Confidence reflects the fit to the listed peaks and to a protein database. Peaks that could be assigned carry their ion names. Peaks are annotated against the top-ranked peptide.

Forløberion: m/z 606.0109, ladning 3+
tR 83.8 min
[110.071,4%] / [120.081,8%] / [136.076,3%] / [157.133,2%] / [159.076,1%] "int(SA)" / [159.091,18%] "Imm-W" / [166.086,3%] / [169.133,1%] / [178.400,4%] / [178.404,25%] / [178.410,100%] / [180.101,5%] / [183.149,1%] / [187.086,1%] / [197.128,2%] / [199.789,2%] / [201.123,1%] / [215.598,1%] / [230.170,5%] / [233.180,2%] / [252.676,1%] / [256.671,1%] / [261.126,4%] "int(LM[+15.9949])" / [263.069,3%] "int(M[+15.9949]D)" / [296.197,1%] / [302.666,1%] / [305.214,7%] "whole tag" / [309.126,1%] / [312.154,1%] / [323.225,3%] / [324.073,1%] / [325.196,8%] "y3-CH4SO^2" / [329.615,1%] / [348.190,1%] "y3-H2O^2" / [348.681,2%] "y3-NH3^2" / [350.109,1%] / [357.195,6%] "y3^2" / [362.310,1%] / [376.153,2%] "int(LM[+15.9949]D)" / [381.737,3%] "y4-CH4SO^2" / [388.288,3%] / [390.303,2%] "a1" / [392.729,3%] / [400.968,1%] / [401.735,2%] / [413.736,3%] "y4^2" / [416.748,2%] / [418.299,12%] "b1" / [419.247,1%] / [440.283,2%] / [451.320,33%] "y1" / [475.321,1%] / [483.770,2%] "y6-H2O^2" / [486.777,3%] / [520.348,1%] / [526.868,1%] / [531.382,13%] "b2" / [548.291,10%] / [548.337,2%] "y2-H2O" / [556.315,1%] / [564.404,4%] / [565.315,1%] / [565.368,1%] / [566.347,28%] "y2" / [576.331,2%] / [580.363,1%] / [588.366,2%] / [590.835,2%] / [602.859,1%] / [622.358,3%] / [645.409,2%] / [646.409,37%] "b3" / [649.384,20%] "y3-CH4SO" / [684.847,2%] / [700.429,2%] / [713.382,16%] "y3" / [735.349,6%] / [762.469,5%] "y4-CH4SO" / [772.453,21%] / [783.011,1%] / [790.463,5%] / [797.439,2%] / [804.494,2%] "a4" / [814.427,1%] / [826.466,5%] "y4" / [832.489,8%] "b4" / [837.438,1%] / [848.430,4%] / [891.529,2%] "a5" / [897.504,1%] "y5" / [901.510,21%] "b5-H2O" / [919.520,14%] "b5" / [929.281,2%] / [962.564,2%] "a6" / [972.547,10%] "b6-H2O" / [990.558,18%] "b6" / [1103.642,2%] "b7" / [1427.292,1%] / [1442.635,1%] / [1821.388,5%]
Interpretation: [+304.2071]-LIDWSALM[+15.9949]DK[+304.2071] (firm)
PTMs: a TMTpro tag on the N-terminus, oxidation on M8 and a TMTpro tag on K10
Chemical formula: C70[13C]14H136N14[15N]4O23S
Error: +0.6 ppm
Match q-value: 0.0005
Source protein: Serine/threonine-protein kinase N2 (PKN2, Q16513)
Observed mass: 1815.011 Da
Residues the ladder does not order: none

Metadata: The sample derives from Homo sapiens. Conditions of this sample: strain: HCT116; material: cell lysate; extract: soluble fraction after 48-58 °C heat gradient; multiplexed treatments: water control, O-acetyl-ADP-ribose, ADP-ribose, nicotinamide, NAD, AMP (1 mM each). Enzyme used for proteolysis: trypsin. The instrument in this experiment was Orbitrap Fusion Lumos; ions were fragmented by HCD.